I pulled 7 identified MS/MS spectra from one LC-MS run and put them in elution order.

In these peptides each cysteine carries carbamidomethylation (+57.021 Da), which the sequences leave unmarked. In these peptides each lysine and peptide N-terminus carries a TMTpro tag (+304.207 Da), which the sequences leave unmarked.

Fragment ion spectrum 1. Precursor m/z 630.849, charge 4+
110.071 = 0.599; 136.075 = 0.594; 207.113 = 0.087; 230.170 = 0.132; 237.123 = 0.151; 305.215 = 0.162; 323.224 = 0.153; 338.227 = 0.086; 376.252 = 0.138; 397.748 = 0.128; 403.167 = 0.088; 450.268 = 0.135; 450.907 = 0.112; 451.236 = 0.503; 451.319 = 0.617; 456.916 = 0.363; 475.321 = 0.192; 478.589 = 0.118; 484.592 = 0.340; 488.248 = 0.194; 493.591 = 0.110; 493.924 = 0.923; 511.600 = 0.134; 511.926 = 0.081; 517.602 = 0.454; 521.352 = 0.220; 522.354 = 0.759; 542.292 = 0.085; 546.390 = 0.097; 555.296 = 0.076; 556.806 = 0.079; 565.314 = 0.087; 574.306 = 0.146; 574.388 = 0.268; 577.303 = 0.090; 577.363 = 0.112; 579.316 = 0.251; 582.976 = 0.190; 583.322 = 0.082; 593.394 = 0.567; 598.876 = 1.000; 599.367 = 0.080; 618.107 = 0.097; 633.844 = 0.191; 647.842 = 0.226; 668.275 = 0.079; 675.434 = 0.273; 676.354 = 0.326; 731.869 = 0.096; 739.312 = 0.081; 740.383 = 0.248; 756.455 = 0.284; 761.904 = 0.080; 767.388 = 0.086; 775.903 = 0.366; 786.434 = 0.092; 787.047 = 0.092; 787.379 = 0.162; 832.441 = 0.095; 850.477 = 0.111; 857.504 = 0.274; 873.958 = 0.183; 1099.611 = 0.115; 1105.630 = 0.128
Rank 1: AVVTHSSGNHGQALTYAAK
Estimated probability: 0.99
PTMs: only the fixed ones
Share of listed intensity explained: 62%
Backbone bonds with an ion: 15 of 18
Annotated peaks: 110.071: Imm-H, 136.075: Imm-Y, 305.215: cleaved tag, 376.252: b1, 397.748: b5-H2O++, 450.268: b6++, 451.236: b11+++, 451.319: y1, 475.321: b2, 493.924: b12+++, 517.602: b13+++, 522.354: y2, 546.390: a3, 555.296: b14+++, 574.388: b3, 579.316: b9++, 593.394: y3, 647.842: b10++, 675.434: b4, 676.354: b11++, 731.869: b12-NH3++, 740.383: b12++, 756.455: y4, 767.388: b13-NH3++, 775.903: b13++, 832.441: b14++, 857.504: y5, 873.958: b15-H2O++

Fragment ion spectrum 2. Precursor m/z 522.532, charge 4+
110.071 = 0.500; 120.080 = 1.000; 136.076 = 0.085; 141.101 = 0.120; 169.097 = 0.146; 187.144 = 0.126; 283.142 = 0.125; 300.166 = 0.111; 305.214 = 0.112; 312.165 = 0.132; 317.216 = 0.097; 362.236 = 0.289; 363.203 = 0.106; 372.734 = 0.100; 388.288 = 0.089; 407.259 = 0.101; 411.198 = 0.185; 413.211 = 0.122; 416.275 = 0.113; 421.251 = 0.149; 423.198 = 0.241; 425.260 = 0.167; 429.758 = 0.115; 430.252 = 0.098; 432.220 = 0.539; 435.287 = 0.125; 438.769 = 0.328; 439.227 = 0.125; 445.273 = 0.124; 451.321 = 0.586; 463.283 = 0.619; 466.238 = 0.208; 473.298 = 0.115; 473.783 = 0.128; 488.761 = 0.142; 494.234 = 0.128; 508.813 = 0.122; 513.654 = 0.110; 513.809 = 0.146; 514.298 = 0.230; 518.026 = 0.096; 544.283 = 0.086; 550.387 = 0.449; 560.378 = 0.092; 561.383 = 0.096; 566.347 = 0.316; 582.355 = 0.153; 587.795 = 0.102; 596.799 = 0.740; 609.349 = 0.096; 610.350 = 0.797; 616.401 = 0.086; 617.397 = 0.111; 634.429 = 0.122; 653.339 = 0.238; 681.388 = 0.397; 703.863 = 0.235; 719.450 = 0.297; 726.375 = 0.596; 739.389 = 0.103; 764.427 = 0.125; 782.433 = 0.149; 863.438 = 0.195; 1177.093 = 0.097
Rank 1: GTFATLSELHCDK
Estimated probability: 0.99
PTMs: only the fixed ones
Share of listed intensity explained: 60%
Backbone bonds with an ion: 11 of 12
Annotated peaks: 110.071: Imm-H, 120.080: Imm-F, 305.214: cleaved tag, 362.236: b1, 432.220: y4++, 435.287: a2, 445.273: b2-H2O, 451.321: y1, 463.283: b2, 488.761: y5++, 518.026: prec-H2O++++, 544.283: y6-H2O++, 566.347: y2, 582.355: a3, 587.795: y7-H2O++, 596.799: y7++, 610.350: b3, 653.339: y8++, 681.388: b4, 703.863: y9++, 726.375: y3, 739.389: y10++, 764.427: b5-H2O, 782.433: b5, 863.438: y4

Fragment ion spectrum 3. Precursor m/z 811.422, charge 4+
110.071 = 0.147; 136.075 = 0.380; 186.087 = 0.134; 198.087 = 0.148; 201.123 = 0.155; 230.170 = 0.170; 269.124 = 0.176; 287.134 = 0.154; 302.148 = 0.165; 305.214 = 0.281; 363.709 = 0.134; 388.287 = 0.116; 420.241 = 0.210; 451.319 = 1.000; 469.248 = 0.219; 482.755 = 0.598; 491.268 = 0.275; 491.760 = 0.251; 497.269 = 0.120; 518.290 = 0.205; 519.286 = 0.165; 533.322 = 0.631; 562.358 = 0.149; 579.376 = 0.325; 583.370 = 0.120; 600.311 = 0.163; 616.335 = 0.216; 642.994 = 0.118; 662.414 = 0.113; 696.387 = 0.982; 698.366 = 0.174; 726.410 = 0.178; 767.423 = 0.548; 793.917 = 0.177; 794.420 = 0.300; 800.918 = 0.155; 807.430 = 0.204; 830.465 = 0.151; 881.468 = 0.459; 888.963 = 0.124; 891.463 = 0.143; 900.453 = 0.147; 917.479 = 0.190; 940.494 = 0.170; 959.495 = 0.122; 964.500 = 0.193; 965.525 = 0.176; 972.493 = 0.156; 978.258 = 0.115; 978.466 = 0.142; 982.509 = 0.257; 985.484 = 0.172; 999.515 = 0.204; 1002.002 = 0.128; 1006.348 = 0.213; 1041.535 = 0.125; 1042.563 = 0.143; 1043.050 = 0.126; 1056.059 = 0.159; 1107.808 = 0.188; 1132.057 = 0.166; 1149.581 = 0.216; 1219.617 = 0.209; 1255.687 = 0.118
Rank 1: DLYANTVLSGGTTM[Oxidation]YPGIADRM[Oxidation]QK
Estimated probability: 0.85
Could also be: another sequence or form (0.15)
PTMs: oxidation on M14 and oxidation on M22
Share of listed intensity explained: 43%
Backbone bonds with an ion: 9 of 23
Annotated peaks: 136.075: Imm-Y, 269.124: int ANT-H2O, 287.134: int ANT, 305.214: cleaved tag, 363.709: y3++, 420.241: b1, 451.319: y1, 533.322: b2, 579.376: y2, 662.414: y3-CH4SO, 696.387: b3, 726.410: y3, 767.423: b4, 881.468: b5, 964.500: b6-H2O, 972.493: y15-H2O++, 982.509: b6

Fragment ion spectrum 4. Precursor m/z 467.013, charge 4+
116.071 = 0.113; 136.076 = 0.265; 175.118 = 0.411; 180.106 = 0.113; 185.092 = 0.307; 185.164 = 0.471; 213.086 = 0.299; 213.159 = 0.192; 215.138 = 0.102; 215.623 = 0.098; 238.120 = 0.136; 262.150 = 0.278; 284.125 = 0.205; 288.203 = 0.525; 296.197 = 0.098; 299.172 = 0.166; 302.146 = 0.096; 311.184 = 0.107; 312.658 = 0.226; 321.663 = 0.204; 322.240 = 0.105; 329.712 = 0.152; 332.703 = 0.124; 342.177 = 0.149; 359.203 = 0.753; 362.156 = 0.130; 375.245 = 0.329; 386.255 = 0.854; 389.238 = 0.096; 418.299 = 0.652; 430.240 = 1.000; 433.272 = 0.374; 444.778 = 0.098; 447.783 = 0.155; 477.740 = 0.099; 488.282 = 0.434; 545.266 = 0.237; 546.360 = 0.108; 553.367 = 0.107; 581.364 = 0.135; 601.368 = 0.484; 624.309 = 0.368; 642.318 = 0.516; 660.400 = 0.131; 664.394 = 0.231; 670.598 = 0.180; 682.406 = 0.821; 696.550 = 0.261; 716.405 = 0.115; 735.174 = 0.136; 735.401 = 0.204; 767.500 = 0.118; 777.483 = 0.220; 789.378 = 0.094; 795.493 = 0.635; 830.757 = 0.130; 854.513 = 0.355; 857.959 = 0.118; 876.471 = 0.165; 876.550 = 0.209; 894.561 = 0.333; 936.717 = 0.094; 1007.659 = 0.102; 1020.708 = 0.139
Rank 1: LYTLVLTDPDAPSR
Estimated probability: 0.99
PTMs: only the fixed ones
Share of listed intensity explained: 58%
Backbone bonds with an ion: 11 of 13
Annotated peaks: 136.076: Imm-Y, 175.118: y1, 180.106: y3++, 185.092: int PS, 185.164: int LV-CO, 213.086: int DP, 213.159: int LV, 215.138: int TL, 215.623: y4++, 262.150: y2, 284.125: int PDA, 312.658: y6-H2O++, 321.663: y6++, 342.177: y3-NH3, 359.203: y3, 418.299: b1, 430.240: y4, 545.266: y5, 553.367: a2, 581.364: b2, 624.309: y6-H2O, 642.318: y6, 664.394: b3-H2O, 682.406: b3, 767.500: a4, 777.483: b4-H2O, 795.493: b4, 876.550: b5-H2O, 894.561: b5

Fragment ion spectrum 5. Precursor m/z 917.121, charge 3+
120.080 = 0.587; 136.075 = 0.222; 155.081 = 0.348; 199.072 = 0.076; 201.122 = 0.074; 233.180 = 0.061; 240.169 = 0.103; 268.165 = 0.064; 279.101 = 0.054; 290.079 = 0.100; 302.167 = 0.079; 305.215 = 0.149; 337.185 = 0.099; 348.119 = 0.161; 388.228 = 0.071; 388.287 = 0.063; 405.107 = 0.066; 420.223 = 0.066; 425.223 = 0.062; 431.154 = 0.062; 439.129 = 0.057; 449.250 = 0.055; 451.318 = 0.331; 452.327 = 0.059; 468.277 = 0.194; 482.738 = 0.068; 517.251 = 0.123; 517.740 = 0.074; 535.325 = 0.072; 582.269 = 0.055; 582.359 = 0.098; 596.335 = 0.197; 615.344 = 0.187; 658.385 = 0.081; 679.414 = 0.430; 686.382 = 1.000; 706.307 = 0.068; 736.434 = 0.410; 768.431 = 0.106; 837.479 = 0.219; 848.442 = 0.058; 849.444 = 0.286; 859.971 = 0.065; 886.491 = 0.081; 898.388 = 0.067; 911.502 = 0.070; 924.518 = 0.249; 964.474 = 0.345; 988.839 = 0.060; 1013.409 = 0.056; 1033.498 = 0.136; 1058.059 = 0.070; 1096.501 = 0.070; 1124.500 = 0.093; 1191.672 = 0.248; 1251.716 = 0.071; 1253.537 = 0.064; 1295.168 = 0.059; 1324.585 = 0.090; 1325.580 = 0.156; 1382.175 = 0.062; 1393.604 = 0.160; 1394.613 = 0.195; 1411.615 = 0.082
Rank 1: YFAYDCEASFPGISTGPMK
Estimated probability: 0.99
PTMs: only the fixed ones
Share of listed intensity explained: 72%
Backbone bonds with an ion: 16 of 18
Annotated peaks: 120.080: Imm-F, 136.075: Imm-Y, 155.081: int PG, 201.122: int IS, 268.165: int PGI, 290.079: int CE, 305.215: cleaved tag, 405.107: int DCE, 439.129: int YDC, 451.318: y1, 468.277: b1, 582.359: y2, 596.335: y9++, 615.344: b2, 658.385: a3, 679.414: y3, 686.382: b3, 736.434: y4, 837.479: y5, 849.444: b4, 924.518: y6, 964.474: b5, 1096.501: a6, 1124.500: b6, 1191.672: y9, 1253.537: b7, 1324.585: b8, 1393.604: b9-H2O, 1394.613: b9-H2O iso1, 1411.615: b9

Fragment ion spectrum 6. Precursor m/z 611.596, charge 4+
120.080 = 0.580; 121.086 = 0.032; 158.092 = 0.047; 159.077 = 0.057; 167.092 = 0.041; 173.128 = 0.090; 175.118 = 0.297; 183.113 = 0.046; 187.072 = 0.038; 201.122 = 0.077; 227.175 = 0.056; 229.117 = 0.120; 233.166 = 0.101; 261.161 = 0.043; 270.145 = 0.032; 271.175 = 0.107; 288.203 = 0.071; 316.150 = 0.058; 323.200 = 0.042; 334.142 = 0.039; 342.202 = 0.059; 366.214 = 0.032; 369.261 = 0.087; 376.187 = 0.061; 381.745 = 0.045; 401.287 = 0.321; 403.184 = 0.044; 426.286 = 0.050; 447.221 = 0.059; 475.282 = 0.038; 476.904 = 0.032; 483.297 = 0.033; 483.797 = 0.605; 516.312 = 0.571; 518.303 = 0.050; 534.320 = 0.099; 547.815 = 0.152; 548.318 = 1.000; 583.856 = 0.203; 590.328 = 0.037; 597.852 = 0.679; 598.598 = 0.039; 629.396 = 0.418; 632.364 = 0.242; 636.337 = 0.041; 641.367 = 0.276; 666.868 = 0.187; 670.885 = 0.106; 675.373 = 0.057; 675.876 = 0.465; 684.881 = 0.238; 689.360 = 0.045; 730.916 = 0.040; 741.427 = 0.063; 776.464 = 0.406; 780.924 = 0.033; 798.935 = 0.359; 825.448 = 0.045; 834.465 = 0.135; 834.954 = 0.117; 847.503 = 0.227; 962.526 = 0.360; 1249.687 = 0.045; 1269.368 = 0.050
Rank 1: KNDEVSSLDAFLDLIR
Estimated probability: 0.99
PTMs: only the fixed ones
Share of listed intensity explained: 85%
Backbone bonds with an ion: 15 of 15
Annotated peaks: 120.080: Imm-F, 158.092: y1-NH3, 159.077: int DA-CO, 173.128: int SL-CO, 175.118: y1, 183.113: int SL-H2O, 187.072: int DA, 201.122: int SL, 227.175: int LI, 229.117: int EV, 233.166: int FL-CO, 261.161: int FL, 271.175: y2-NH3, 288.203: y2, 316.150: int EVS, 334.142: int DAF, 342.202: int LDL, 369.261: b1++, 376.187: int FLD, 401.287: y3, 403.184: int EVSS, 426.286: b2++, 447.221: int LDAF, 475.282: b3-NH3++, 483.797: b3++, 516.312: y4, 548.318: b4++, 597.852: b5++, 629.396: y5, 632.364: b6-H2O++, 641.367: b6++, 675.876: b7-H2O++, 684.881: b7++, 741.427: b8++, 776.464: y6, 798.935: b9++, 825.448: b10-H2O++, 834.465: b10++, 847.503: y7, 962.526: y8, 1249.687: y11

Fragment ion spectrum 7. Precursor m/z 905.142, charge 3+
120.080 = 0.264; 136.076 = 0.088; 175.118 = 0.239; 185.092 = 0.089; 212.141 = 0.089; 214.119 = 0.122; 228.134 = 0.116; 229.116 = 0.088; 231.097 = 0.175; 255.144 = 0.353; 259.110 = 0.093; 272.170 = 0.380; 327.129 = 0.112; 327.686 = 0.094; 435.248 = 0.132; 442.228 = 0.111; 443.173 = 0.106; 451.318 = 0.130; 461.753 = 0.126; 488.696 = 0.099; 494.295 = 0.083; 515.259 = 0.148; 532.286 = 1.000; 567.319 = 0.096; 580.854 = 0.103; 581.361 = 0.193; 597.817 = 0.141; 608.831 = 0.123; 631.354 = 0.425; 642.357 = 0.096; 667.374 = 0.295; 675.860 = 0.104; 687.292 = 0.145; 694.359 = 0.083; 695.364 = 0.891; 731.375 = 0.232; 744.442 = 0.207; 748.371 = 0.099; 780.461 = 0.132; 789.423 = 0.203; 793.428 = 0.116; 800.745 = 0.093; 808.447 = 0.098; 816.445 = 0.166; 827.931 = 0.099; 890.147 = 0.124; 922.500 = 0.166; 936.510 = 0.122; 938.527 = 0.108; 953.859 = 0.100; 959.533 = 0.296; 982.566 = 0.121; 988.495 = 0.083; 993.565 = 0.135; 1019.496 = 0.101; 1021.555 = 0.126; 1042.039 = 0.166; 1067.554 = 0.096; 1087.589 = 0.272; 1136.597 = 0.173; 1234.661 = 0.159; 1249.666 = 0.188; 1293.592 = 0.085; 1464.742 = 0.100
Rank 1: FDGALNVDLTEFQTNLVPYPR
Estimated probability: 0.99
PTMs: only the fixed ones
Share of listed intensity explained: 63%
Backbone bonds with an ion: 15 of 20
Annotated peaks: 120.080: Imm-F, 136.076: Imm-Y, 175.118: y1, 214.119: int NV, 228.134: int LN, 229.116: int DL, 231.097: int TE, 255.144: y2-NH3, 272.170: y2, 442.228: int LNVD, 515.259: y4-NH3, 532.286: y4, 567.319: b2, 608.831: y10-H2O++, 631.354: y5, 667.374: a4, 695.364: b4, 744.442: y6, 789.423: y13++, 808.447: b5, 922.500: b6, 959.533: y8, 993.565: a7, 1021.555: b7, 1087.589: y9, 1136.597: b8, 1234.661: y10, 1249.666: b9, 1464.742: y12

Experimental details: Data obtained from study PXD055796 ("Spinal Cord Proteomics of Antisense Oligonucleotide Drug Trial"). The origin of the sample is Homo sapiens. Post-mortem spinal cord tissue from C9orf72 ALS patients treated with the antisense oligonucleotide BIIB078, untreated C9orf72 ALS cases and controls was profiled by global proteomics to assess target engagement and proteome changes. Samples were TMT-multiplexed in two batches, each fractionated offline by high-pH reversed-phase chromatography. Conditions of this sample: run type: fraction series; material: spinal cord tissue; extract: high-pH reversed-phase peptide fraction; fraction: 06. Proteolysis: trypsin. Acquisition: HCD on Orbitrap Astral.